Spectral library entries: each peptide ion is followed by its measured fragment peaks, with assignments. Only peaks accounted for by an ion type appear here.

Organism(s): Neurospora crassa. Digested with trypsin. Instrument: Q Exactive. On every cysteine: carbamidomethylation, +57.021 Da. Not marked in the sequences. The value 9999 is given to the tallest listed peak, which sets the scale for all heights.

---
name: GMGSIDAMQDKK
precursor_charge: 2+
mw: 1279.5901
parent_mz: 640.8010
masses: [101.07, 104.05, 129.10, 130.09, 147.11, 161.07, 189.07, 246.09, 275.21, 315.11, 333.12, 375.13, 390.24, 418.21, 518.29, 649.34, 720.37, 817.38, 835.40, 948.49, 1092.54]
heights: [9489, 3571, 7153, 3053, 4796, 9150, 7784, 2083, 5339, 2174, 1599, 1552, 2278, 5779, 1450, 2981, 6204, 1217, 9999, 2415, 4217]
ann: ["Q immonium", "M immonium", "y1-18", "y1-17", "y1", "a2", "b2", "b3", "y2", "b4-18", "b4", "internal-MQD", "y3", "y7^2", "y4", "y5", "y6", "y7-18", "y7", "y8", "y10"]
ID confidence: almost certain, 99%

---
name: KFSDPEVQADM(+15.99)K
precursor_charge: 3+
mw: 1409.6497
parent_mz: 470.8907
masses: [101.07, 102.06, 120.08, 129.10, 130.09, 147.11, 230.15, 294.15, 326.17, 363.20, 416.21, 478.23, 480.21, 544.27, 591.25, 704.33]
heights: [2590, 3838, 9999, 8754, 2324, 3542, 2413, 2920, 634, 791, 1181, 4152, 1477, 936, 1304, 3066]
ann: ["Q immonium", "E immonium", "F immonium", "y1-18", "y1-17", "y1", "y2-64", "y2", "internal-PEV", "b3", "y4-64", "b4", "y4", "y5-64", "y5-17", "b6"]
ID confidence: almost certain, 99%

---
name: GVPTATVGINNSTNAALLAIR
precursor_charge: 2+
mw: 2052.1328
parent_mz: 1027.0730
masses: [129.10, 171.11, 175.12, 181.10, 199.11, 201.12, 252.13, 254.15, 258.14, 270.15, 288.20, 329.18, 337.19, 355.20, 359.24, 371.19, 398.24, 408.23, 426.23, 470.26, 472.33, 499.29, 509.27, 527.28, 585.41, 608.34, 656.45, 727.49, 841.53, 942.58, 1029.61, 1143.65, 1240.67, 1257.69, 1370.78, 1410.76, 1427.80, 1526.86, 1627.92]
heights: [1379, 2403, 3313, 4253, 3349, 566, 5566, 1289, 712, 3259, 1072, 1003, 629, 842, 2973, 3405, 1277, 725, 1053, 1011, 1954, 1005, 3029, 1756, 1365, 1075, 1500, 1221, 1500, 1684, 3213, 2893, 1261, 7973, 1545, 1273, 9999, 2217, 1500]
ann: ["a2", "internal-GI", "y1", "internal-PT-18", "internal-PT", "internal-TV", "internal-PTA-18", "b3", "internal-TVG", "internal-PTA", "y2", "internal-ATVG", "b4-18", "b4", "y3", "internal-PTAT", "a5", "b5-18", "b5", "internal-PTATV", "y4", "a6", "b6-18", "b6", "y5", "b7-18", "y6", "y7", "y8", "y9", "y10", "y11", "y12-17", "y12", "y13", "y14-17", "y14", "y15", "y16"]
ID confidence: almost certain, 99%